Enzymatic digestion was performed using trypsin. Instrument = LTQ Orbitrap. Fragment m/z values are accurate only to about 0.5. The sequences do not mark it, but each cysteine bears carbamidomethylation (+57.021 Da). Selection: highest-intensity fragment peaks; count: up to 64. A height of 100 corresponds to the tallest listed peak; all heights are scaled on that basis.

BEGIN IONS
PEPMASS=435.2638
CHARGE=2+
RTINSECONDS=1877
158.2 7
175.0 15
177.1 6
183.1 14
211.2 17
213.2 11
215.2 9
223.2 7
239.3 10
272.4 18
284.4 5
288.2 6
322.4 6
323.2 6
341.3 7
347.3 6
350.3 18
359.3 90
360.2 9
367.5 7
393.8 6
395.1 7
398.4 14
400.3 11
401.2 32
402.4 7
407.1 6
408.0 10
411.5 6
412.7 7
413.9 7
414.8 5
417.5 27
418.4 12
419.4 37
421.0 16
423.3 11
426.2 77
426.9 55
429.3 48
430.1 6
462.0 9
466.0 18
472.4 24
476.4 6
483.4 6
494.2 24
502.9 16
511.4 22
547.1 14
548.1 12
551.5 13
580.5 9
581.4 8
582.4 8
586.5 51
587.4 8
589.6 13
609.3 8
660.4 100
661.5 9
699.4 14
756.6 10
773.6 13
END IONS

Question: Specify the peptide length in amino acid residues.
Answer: The peptide is 8 residues long.

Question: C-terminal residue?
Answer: Arginine (R)

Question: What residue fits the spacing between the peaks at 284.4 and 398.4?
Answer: A difference of 114.0 is observed; it matches asparagine (N), residue mass 114.0.

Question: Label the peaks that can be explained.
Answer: 158.2 is y1-NH3+, 175.0 is y1+, 272.4 is y2+, 284.4 is b3+, 350.3 is y6++, 359.3 is y3+, 360.2 is y3+ iso1, 398.4 is b4+, 426.2 is parent-H2O++, 472.4 is y4+, 483.4 is a5+, 511.4 is b5+, 580.5 is b6-H2O+, 586.5 is y5+, 587.4 is y5+ iso1, 699.4 is y6+, 756.6 is y7+

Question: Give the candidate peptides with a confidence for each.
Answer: LGLNLSPR (confidence 0.99)

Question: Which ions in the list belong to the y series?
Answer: y1, y2, y3, y4, y5, y6 and y7.

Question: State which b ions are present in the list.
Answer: b3, b4 and b5.

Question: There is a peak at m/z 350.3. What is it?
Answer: The ion at m/z 350.3 is y6++, corresponding to the last 6 residues (LNLSPR), charge 2+.